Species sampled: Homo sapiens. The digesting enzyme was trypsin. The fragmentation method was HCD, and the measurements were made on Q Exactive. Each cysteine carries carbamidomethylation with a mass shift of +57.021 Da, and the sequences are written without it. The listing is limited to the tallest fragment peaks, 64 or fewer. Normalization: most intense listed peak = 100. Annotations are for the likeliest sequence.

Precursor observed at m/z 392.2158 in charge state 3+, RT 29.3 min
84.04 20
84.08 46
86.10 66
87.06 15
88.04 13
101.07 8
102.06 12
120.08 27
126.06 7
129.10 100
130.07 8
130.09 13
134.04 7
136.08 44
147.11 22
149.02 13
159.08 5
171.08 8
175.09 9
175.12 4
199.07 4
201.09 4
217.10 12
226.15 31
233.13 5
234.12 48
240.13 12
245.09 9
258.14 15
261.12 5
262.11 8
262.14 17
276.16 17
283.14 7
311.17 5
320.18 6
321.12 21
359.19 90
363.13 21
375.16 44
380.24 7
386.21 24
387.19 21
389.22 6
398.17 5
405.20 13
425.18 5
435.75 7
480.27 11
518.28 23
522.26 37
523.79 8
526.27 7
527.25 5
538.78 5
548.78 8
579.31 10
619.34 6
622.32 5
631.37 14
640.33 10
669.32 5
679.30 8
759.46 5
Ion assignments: 147.11 -> y1 +K, 276.16 -> y2 +E, 405.20 -> y3 +E, 518.28 -> y4 +I, 631.37 -> y5 +L, 759.46 -> y6 +K, 380.24 -> y6++, 480.27 -> y8++ +AE, 523.79 -> y9++ +S, 129.10 -> y1-H2O, 130.09 -> y1-NH3, 258.14 -> y2-H2O, 387.19 -> y3-H2O, 435.75 -> y7-H2O++, 199.07 -> b2-NH3, 398.17 -> b4-H2O, 526.27 -> b5-H2O, 527.25 -> b5-NH3, 640.33 -> b6-NH3, 320.18 -> b6-H2O++, 101.07 -> a1, 386.21 -> parent-H2O+++, 84.04 -> imm. E-H2O, 84.08 -> imm. K-NH3, 86.10 -> imm. L/I, 102.06 -> imm. E
Leading candidate: QSAEKLIEEK (confident)
Elemental formula: C50H87N13O19; Error: +1.2 ppm; Backbone bonds with an ion: 8 of 9; Protein: Nucleolar RNA helicase 2 (DDX21, Q9NR30); Residues: 596-605